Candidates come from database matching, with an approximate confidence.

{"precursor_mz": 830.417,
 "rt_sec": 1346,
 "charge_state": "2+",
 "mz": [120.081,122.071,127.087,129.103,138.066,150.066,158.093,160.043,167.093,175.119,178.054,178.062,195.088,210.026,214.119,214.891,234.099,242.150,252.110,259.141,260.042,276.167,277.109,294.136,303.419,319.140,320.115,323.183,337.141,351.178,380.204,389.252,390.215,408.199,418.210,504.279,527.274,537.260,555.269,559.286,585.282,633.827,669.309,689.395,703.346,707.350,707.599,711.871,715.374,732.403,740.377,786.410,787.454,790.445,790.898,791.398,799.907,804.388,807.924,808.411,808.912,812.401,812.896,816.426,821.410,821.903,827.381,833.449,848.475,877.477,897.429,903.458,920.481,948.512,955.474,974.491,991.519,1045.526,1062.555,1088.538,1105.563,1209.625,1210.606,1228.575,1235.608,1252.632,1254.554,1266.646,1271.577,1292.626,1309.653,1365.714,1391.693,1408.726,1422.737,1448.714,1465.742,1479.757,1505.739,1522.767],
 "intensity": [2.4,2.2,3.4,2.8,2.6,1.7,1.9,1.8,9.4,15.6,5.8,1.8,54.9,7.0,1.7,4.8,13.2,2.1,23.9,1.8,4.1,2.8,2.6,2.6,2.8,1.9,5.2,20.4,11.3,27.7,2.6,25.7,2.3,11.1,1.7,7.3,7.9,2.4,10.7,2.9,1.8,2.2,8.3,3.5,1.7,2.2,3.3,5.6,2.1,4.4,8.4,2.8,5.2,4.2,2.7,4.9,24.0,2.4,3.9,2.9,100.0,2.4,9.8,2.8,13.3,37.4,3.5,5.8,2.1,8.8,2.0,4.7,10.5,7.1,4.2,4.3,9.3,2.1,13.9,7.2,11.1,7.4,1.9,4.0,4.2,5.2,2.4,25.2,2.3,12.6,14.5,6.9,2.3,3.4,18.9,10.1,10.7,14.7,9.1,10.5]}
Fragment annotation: [(175.119, "y1 +R"), (276.167, "y2 +T"), (389.252, "y3 +L"), (504.279, "y4 +D"), (732.403, "y6 +GK[Carbamyl]"), (833.449, "y7 +T"), (920.481, "y8 +S"), (991.519, "y9 +A"), (1105.563, "y10 +N"), (1252.632, "y11 +F"), (1309.653, "y12 +G"), (1408.726, "y13 +V"), (1465.742, "y14 +G"), (1522.767, "y15 +G"), (195.088, "b2 +HG"), (252.110, "b3 +G"), (351.178, "b4 +V"), (408.199, "b5 +G"), (555.269, "b6 +F"), (669.309, "b7 +N"), (827.381, "b9 +AS"), (1271.577, "b13"), (158.093, "y1-NH3"), (259.141, "y2-NH3"), (715.374, "y6-NH3"), (816.426, "y7-NH3"), (903.458, "y8-NH3"), (974.491, "y9-NH3"), (1088.538, "y10-NH3"), (1235.608, "y11-NH3"), (1292.626, "y12-NH3"), (1391.693, "y13-NH3"), (1448.714, "y14-NH3"), (1505.739, "y15-NH3"), (234.099, "b3-H2O"), (537.260, "b6-H2O"), (1254.554, "b13-NH3"), (167.093, "a2"), (323.183, "a4"), (380.204, "a5"), (527.274, "a6"), (821.410, "precursor-H2O++"), (821.903, "precursor-NH3++"), (214.119, "int GGV"), (319.140, "int GFN"), (418.210, "int VGFN"), (120.081, "Imm-F")]
Leading candidate: HGGVGFNASTGK[Carbamyl]DLTR
Estimated probability: 85%
Also possible: anything else 15%
Mods: carbamylation on K12; Calculated monoisotopic mass: 1658.8125 Da; Cleavages seen: 14 of 15; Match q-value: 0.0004; Measured neutral mass: 1658.819 Da; Stretches of unproven order: G11-K12

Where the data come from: Source species: Candidatus Nitrospira inopinata. Protease for the digest: trypsin. Instrument used: Q Exactive HF. Fragmentation used: HCD.